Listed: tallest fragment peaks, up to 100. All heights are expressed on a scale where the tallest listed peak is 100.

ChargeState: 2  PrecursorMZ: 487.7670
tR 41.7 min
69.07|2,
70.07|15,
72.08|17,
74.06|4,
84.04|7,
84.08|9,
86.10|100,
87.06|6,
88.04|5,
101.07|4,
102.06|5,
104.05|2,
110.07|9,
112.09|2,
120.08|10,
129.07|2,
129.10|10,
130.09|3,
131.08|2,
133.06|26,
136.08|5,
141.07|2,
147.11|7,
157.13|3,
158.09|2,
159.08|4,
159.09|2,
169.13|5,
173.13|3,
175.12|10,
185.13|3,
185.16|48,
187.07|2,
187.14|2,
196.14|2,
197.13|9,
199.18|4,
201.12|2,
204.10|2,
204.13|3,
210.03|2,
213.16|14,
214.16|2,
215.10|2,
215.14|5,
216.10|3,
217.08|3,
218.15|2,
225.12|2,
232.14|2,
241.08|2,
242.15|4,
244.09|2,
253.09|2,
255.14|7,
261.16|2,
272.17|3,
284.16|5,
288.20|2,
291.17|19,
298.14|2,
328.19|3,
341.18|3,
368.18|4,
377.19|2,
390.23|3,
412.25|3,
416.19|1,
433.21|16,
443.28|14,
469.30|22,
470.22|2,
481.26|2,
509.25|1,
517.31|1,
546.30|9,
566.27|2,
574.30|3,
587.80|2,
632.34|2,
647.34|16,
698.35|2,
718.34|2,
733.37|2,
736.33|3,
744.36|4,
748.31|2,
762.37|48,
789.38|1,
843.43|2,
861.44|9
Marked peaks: 86.10 imm(L/I); 762.37 y7; 185.16 a2; 72.08 imm(V); 647.34 y6; 433.21 y4; 213.16 b2; 175.12 y1; 546.30 y5; 197.13 int(TL-H2O); 861.44 y8; 87.06 imm(N); 88.04 imm(D); 215.14 int(TL); 74.06 imm(T); 744.36 y7-H2O; 328.19 b3; 217.08 int(DT); 187.14 int(TL-CO); 112.09 imm(R-NH3); 158.09 y1-NH3; 843.43 y8-H2O; 215.10 int(VD); 416.19 y4-NH3
Ranked matches:
  IVDTLGNSR (confidence 99%)
Mods: none | Monoisotopic mass: 973.5193 Da | Precursor error: +0.2 ppm | Explained intensity: 54% | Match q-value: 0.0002 | Precursor neutral mass: 973.519 Da

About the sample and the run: The specimen is from Mus musculus. Anti-Anks3 immunoprecipitation with Protein G magnetic beads; SDS-PAGE, 75 kDa band excised, in-gel reduction, alkylation and trypsin digestion; nanoACQUITY C18 nanoLC, Orbitrap HCD MS/MS, label-free quantitation, triplicate injections. Sample details: strain: Pkd1 flox/flox; Pax8rtTA; TetOCre; material: primary kidney cell culture; extract: anti-Anks3 immunoprecipitate, 75 kDa gel band. Digestion of the proteins employed trypsin. Instrument for these spectra: Q Exactive Plus.